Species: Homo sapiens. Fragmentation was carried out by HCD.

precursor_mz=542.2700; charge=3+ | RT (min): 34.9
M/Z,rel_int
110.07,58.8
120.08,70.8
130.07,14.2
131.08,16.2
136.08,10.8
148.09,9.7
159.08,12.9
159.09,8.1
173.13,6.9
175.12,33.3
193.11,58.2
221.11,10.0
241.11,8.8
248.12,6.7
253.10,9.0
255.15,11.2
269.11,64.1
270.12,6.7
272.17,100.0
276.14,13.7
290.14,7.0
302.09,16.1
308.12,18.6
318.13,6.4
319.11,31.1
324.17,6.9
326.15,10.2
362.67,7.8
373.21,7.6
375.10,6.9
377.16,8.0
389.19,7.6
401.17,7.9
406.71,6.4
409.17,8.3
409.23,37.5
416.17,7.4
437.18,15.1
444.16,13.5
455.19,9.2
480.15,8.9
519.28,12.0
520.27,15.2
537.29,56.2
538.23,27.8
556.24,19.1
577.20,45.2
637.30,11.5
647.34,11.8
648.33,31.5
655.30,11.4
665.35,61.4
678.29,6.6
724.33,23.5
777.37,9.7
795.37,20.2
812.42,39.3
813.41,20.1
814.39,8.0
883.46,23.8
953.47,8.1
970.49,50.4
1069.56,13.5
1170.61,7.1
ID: HMWTVSAFQQHPR
Reliability: confident
Mods: none
Calculated monoisotopic mass: 1623.7729 Da
Neutral mass: 1623.788 Da
Order not fixed by the main ion series: H1-M2
Ion assignments: 175.12 is y(1); 272.17 is y(2); 409.23 is y(3); 537.29 is y(4); 665.35 is y(5); 812.42 is y(6); 406.71 is y(6)++; 883.46 is y(7); 970.49 is y(8); 1069.56 is y(9); 1170.61 is y(10); 269.11 is b(2); 455.19 is b(3); 556.24 is b(4); 655.30 is b(5); 255.15 is y(2)-NH3; 519.28 is y(4)-H2O; 520.27 is y(4)-NH3; 648.33 is y(5)-NH3; 953.47 is y(8)-NH3; 437.18 is b(3)-H2O; 538.23 is b(4)-H2O; 637.30 is b(5)-H2O; 724.33 is b(6)-H2O; 362.67 is b(6)-H2O++; 795.37 is b(7)-H2O; 241.11 is a(2); 131.08 is internal SA-CO; 159.08 is internal SA; 276.14 is internal FQ; 290.14 is internal MW-CO; 318.13 is internal MW; 110.07 is imm(H); 120.08 is imm(F); 159.09 is imm(W)